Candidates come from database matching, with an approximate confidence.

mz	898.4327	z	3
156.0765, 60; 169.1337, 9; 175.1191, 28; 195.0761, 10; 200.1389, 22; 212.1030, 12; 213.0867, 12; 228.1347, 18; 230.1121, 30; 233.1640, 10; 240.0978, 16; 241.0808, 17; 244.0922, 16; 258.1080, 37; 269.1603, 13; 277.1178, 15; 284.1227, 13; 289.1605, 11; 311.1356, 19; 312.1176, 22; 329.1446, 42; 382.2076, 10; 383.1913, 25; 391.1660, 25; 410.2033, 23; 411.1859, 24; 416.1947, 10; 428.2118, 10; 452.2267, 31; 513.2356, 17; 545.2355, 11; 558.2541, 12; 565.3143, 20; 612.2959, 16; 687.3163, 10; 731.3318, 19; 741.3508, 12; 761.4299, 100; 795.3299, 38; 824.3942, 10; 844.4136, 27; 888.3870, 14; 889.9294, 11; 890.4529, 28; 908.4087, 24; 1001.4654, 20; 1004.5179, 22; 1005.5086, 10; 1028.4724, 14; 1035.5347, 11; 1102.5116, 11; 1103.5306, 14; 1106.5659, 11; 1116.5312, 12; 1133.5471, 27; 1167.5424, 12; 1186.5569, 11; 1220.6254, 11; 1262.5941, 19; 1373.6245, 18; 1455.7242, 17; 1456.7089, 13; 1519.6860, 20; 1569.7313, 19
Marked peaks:
156.08	y(1)
269.16	y(2)
416.19	y(3)
545.24	y(4)
795.33	y(6)
908.41	y(7)
1519.69	y(13)
824.39	y(14)^2+
1133.55	y(19)^2+
258.11	b(2)
329.14	b(3)
428.21	b(4)
731.33	y(6)-CH4SO
844.41	y(7)-CH4SO
240.10	b(2)-H2O
241.08	b(2)-NH3
311.14	b(3)-H2O
312.12	b(3)-NH3
410.20	b(4)-H2O
411.19	b(4)-NH3
558.25	b(5)-NH3
1028.47	b(9)-H2O
230.11	a(2)
284.12	int. PGE
612.30	int. PGETQV
First choice: QEAVFENLDKPGETQVISYEM[+15.9949]LH
Confidence: 99%
PTMs: oxidation on M21
Elemental formula: C118H181N29O41S
Theoretical neutral mass: 2692.2690 Da
Error: +2.7 ppm
Intensity explained: 44%
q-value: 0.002
Protein: Sulfide:quinone oxidoreductase, mitochondrial (SQOR, Q9Y6N5)
Location: 271-293
Precursor neutral mass: 2692.276 Da

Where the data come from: Sample origin: Homo sapiens. Recorded for this sample: material: cells; extract: streptavidin pull-down of biotinylated proteins. Protease: trypsin. Which instrument? Q Exactive HF. Peaks come from MaxQuant's processed lists, in which most multiply charged fragments are given as 1+.